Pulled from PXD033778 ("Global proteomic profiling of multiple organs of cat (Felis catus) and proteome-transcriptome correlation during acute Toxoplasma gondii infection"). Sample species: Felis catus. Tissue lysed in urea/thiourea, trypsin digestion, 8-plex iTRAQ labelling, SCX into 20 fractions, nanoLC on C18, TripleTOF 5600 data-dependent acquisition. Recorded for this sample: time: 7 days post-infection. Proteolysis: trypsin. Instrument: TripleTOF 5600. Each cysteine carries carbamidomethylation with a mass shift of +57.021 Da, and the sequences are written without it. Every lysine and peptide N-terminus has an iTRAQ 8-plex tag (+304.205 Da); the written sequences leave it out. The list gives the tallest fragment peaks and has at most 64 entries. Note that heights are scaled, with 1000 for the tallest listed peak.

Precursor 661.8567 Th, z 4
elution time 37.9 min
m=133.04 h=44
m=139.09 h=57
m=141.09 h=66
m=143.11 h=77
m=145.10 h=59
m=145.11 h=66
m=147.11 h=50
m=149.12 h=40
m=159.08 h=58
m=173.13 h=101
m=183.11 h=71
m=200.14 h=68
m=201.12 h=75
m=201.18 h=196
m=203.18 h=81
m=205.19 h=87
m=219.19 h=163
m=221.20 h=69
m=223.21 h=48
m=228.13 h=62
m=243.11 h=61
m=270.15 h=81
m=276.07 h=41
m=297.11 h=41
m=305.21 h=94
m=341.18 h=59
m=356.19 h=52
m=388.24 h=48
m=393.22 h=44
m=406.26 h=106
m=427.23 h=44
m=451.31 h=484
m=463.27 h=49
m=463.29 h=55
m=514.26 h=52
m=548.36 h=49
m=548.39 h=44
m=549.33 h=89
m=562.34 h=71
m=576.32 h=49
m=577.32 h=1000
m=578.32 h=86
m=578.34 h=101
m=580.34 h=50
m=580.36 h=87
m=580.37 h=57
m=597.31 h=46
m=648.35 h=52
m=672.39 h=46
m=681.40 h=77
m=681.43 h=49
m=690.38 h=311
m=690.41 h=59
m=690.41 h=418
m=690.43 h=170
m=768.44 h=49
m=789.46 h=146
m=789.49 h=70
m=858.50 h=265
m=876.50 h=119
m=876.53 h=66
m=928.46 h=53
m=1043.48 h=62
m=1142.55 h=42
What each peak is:
  451.31 y_1
  580.36 y_2
  681.40 y_3
  768.44 y_4
  928.46 y_5
  1043.48 y_6
  1142.55 y_7
  406.26 b_1
  463.29 b_2
  577.32 b_3
  690.41 b_4
  789.46 b_5
  876.50 b_6
  562.34 y_2-H2O
  672.39 b_4-H2O
  858.50 b_6-H2O
  549.33 a_3
  200.14 int(NL-CO)
  228.13 int(NL)
  356.19 int(QNL)
  427.23 int(AQNL)
  133.04 imm. C(cam)
  305.21 tag ion
Best candidate: TGNLVSLSAQNLVDCSTEK [near certain]
PTMs: only the fixed ones
Molecular formula: C97[13C]14H190N30[15N]2O39S
Theoretical neutral mass: 2643.3999 Da
Intensity explained: 53%
Bond coverage: 13 of 18
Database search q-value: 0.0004
Precursor neutral mass: 2643.398 Da